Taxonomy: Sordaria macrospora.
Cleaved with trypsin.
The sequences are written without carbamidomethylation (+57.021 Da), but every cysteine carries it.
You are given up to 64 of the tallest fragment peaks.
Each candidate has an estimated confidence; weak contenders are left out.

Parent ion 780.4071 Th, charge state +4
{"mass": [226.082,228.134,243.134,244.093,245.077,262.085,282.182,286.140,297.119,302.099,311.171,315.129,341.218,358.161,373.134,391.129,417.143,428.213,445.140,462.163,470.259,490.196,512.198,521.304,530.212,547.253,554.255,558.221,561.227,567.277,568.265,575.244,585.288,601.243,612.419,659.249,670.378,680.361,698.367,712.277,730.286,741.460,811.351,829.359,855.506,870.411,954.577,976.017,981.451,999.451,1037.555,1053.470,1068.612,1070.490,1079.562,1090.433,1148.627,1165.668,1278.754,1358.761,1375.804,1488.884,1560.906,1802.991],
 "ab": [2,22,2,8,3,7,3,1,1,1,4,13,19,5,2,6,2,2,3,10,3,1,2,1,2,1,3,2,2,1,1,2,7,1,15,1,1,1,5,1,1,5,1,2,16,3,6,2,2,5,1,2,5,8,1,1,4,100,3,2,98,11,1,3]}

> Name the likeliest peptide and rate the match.
NLIEDLGDEAVM[Oxidation]NEAIPLPNVNEPVLRK (almost certain, 99%)

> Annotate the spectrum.
612.42 [y5]; 741.46 [y6]; 855.51 [y7]; 954.58 [y8]; 1068.61 [y9]; 1165.67 [y10]; 1278.75 [y11]; 1375.80 [y12]; 1488.88 [y13]; 1802.99 [y16]; 228.13 [b2]; 341.22 [b3]; 470.26 [b4]; 585.29 [b5]; 698.37 [b6]; 870.41 [b8]; 999.45 [b9]; 1070.49 [b10]; 1148.63 [y10-NH3]; 1358.76 [y12-NH3]; 567.28 [b5-H2O]; 568.27 [b5-NH3]; 680.36 [b6-H2O]; 981.45 [b9-H2O]; 1053.47 [b10-NH3]; 670.38 [a6]; 226.08 [internal NE-H2O]; 243.13 [internal IE]; 244.09 [internal NE]; 245.08 [internal ED]; 262.09 [internal M[Oxidation]N]; 282.18 [internal AIP]; 286.14 [internal DLG]; 297.12 [internal NEA-H2O]; 302.10 [internal GDE]; 311.17 [internal PNV]; 315.13 [internal NEA]; 358.16 [internal IED]; 373.13 [internal GDEA]; 391.13 [internal M[Oxidation]NE]; 428.21 [internal NEAI]; 462.16 [internal M[Oxidation]NEA]; 490.20 [internal VM[Oxidation]NE]; 521.30 [internal PLPNV]; 554.26 [internal PNVNE]